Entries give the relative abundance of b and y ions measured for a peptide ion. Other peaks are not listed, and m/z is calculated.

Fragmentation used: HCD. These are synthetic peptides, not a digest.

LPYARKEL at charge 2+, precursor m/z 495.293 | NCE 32
132.102	1	y(1)+
211.144	5	b(2)+
365.224	1	b(6)++
374.207	1	b(3)+
389.239	1	y(3)+
390.224	4	y(6)++
429.745	6	b(7)++
438.751	100	y(7)++
445.245	1	b(4)+
545.341	2	y(4)+
601.346	1	b(5)+
616.378	22	y(5)+
729.441	1	b(6)+
779.441	49	y(6)+
858.483	1	b(7)+
876.494	32	y(7)+

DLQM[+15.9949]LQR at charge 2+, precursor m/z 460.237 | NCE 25
175.119	25	y(1)+
229.118	32	b(2)+
282.152	1	y(4)++
303.178	30	y(2)+
346.181	46	y(5)++
357.177	14	b(3)+
402.723	11	y(6)++
416.262	33	y(3)+
504.212	13	b(4)+
563.297	67	y(4)+
617.296	5	b(5)+
691.356	100	y(5)+
745.355	1	b(6)+

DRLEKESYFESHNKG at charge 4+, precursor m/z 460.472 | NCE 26
204.134	9	y(2)+
228.122	16	y(4)++
271.638	100	y(5)++
272.135	33	b(2)+
318.177	22	y(3)+
327.819	12	y(8)+++
336.159	14	y(6)++
385.219	24	b(3)+
386.203	76	b(6)++
409.693	45	y(7)++
429.719	25	b(7)++
442.542	15	y(11)+++
455.236	40	y(4)+
491.225	42	y(8)++
507.904	15	b(12)+++
511.251	35	b(8)++
514.262	95	b(4)+
523.251	10	y(13)+++
534.741	80	y(9)++
542.268	39	y(5)+
545.918	15	b(13)+++
584.785	28	b(9)++
599.262	42	y(10)++
642.357	49	b(5)+
649.307	30	b(10)++
671.311	27	y(6)+
692.823	17	b(11)++
818.374	21	b(13)++
818.379	21	y(7)+

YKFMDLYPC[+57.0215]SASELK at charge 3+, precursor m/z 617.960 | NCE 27
147.113	2	y(1)+
260.197	6	y(2)+
292.166	3	b(2)+
399.696	1	b(6)++
446.216	100	y(8)++
476.271	1	y(4)+
527.747	8	y(9)++
547.309	3	y(5)+
570.274	1	b(4)+
634.341	15	y(6)+
685.301	7	b(5)+
794.371	15	y(7)+
798.385	36	b(6)+
891.424	83	y(8)+
961.449	23	b(7)+
1054.487	1	y(9)+

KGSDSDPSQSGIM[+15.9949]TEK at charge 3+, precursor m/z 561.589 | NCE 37
147.113	5	y(1)+
186.124	1	b(2)+
238.111	1	b(5)++
273.156	2	b(3)+
276.155	3	y(2)+
295.624	1	b(6)++
319.165	1	y(5)++
344.151	3	b(7)++
347.676	1	y(6)++
377.203	12	y(3)+
387.667	3	b(8)++
388.183	6	b(4)+
391.192	1	y(7)++
451.696	1	b(9)++
475.215	6	b(5)+
495.212	1	b(10)++
524.238	14	y(4)+
547.263	1	y(10)++
590.242	100	b(6)+
637.323	5	y(5)+
687.294	3	b(7)+
694.344	15	y(6)+
704.306	1	b(14)++
774.326	11	b(8)+
781.376	24	y(7)+
902.385	2	b(9)+
909.435	3	y(8)+
989.417	1	b(10)+
996.467	2	y(9)+
1046.438	1	b(11)+

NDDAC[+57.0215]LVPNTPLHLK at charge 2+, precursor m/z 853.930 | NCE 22
147.113	1	y(1)+
230.077	2	b(2)+
260.197	2	y(2)+
345.104	3	b(3)+
397.256	1	y(3)+
416.141	3	b(4)+
576.172	4	b(5)+
607.393	5	y(5)+
646.363	1	y(11)++
681.882	5	y(12)++
689.256	12	b(6)+
708.440	2	y(6)+
739.395	5	y(13)++
788.324	35	b(7)+
796.909	1	y(14)++
919.536	100	y(8)+
1018.604	18	y(9)+
1100.468	2	b(10)+
1131.688	8	y(10)+
1291.719	6	y(11)+
1362.756	1	y(12)+
1447.663	2	b(13)+
1560.748	2	b(14)+

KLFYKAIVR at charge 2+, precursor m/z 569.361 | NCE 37
175.119	65	y(1)+
242.186	6	b(2)+
274.187	7	y(2)+
375.237	9	y(6)++
387.271	6	y(3)+
389.255	5	b(3)+
448.771	5	y(7)++
458.309	32	y(4)+
505.313	6	y(8)++
552.318	5	b(4)+
586.404	42	y(5)+
749.467	57	y(6)+
896.535	100	y(7)+
1009.619	46	y(8)+

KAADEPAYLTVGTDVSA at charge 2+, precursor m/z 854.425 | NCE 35
177.087	63	y(2)+
200.139	8	b(2)+
271.176	8	b(3)+
276.155	9	y(3)+
386.203	21	b(4)+
423.703	13	b(8)++
480.245	6	b(9)++
515.246	44	b(5)+
530.769	36	b(10)++
608.814	9	b(12)++
612.299	7	b(6)+
683.336	64	b(7)+
749.368	7	y(8)+
846.399	100	b(8)+
959.483	67	b(9)+
1060.531	55	b(10)+
1159.599	20	b(11)+
1432.695	12	b(14)+

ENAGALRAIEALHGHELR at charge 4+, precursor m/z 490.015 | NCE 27
175.119	2	y(1)+
244.093	3	b(2)+
288.203	9	y(2)+
306.167	1	y(5)++
374.696	14	y(6)++
417.246	2	y(3)+
431.238	3	y(7)++
466.757	8	y(8)++
467.928	16	y(12)+++
505.623	49	y(13)+++
529.302	43	y(14)+++
531.278	19	y(9)++
548.309	100	y(15)+++
554.305	3	y(4)+
571.988	74	y(16)+++
587.820	5	y(10)++
610.003	10	y(17)+++
611.326	12	y(5)+
623.339	5	y(11)++
748.385	12	y(6)+
861.469	1	y(7)+

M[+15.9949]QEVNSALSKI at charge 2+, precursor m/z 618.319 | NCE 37
132.102	7	y(1)+
260.197	89	y(2)+
276.101	100	b(2)+
347.229	85	y(3)+
405.144	91	b(3)+
416.250	7	y(8)++
460.313	37	y(4)+
504.212	21	b(4)+
531.350	17	y(5)+
618.255	12	b(5)+
618.382	27	y(6)+
705.287	8	b(6)+
732.425	46	y(7)+
776.324	9	b(7)+
831.493	44	y(8)+
960.536	41	y(9)+
1088.595	7	y(10)+

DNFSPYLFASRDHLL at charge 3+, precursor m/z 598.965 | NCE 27
132.102	1	y(1)+
230.077	52	b(2)+
245.186	4	y(2)+
377.146	11	b(3)+
382.245	2	y(3)+
406.225	1	y(7)++
464.178	3	b(4)+
479.759	3	y(8)++
497.272	1	y(4)+
536.301	5	y(9)++
617.833	8	y(10)++
666.359	100	y(11)++
709.875	55	y(12)++
740.405	6	y(6)+
783.409	31	y(13)++
811.442	9	y(7)+
958.510	16	y(8)+
1071.595	8	y(9)+
1234.658	2	y(10)+
1331.711	1	y(11)+

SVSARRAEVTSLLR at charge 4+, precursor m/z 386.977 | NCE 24
175.119	43	y(1)+
187.108	8	b(2)+
201.147	5	y(3)++
244.663	3	y(4)++
286.491	2	b(8)+++
288.203	79	y(2)+
353.196	4	b(10)+++
364.712	2	b(7)++
382.207	100	b(11)+++
401.287	34	y(3)+
429.233	35	b(8)++
453.600	78	y(12)+++
478.767	43	b(9)++
486.623	19	y(13)+++
488.319	40	y(4)+
529.291	30	b(10)++
572.807	60	b(11)++
589.367	6	y(5)+
629.349	4	b(12)++

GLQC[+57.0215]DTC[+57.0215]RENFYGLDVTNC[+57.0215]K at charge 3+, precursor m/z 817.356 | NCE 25
147.113	2	y(1)+
171.113	19	b(2)+
299.171	19	b(3)+
307.143	8	y(2)+
421.186	10	y(3)+
425.210	2	y(7)++
453.721	2	y(8)++
459.202	6	b(4)+
496.208	1	b(8)++
522.234	25	y(4)+
535.253	15	y(9)++
560.729	4	b(9)++
574.229	4	b(5)+
608.787	3	y(10)++
617.751	22	b(10)++
621.302	24	y(5)+
675.277	4	b(6)+
691.285	49	b(11)++
736.329	51	y(6)+
772.816	17	b(12)++
801.327	13	b(13)++
808.380	8	y(13)++
849.413	17	y(7)+
857.869	7	b(14)++
888.396	9	y(14)++
906.435	100	y(8)+
915.383	6	b(15)++
938.919	15	y(15)++
964.917	3	b(16)++
991.408	3	b(8)+
996.433	28	y(16)++
1015.441	2	b(17)++
1069.498	51	y(9)+
1076.448	75	y(17)++
1120.451	6	b(9)+
1140.478	24	y(18)++
1152.478	1	b(19)++
1216.567	11	y(10)+
1234.494	6	b(10)+
1330.610	3	y(11)+
1381.562	11	b(11)+
1459.652	1	y(12)+
1544.626	2	b(12)+
1601.647	1	b(13)+

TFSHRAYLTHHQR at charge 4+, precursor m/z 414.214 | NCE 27
175.119	4	y(1)+
220.622	14	y(3)++
249.123	4	b(2)+
289.151	8	y(4)++
303.178	7	y(2)+
339.675	3	y(5)++
394.548	2	y(9)+++
396.217	2	y(6)++
432.212	1	b(7)++
440.234	37	y(10)+++
440.236	37	y(3)+
469.245	100	y(11)+++
477.749	1	y(7)++
488.754	3	b(8)++
513.267	4	y(8)++
518.268	42	y(12)+++
539.277	1	b(9)++
577.295	10	y(4)+
591.318	1	y(9)++
659.847	1	y(10)++
678.343	6	y(5)+
703.363	2	y(11)++
791.427	1	y(6)+
976.500	1	b(8)+
1077.548	1	b(9)+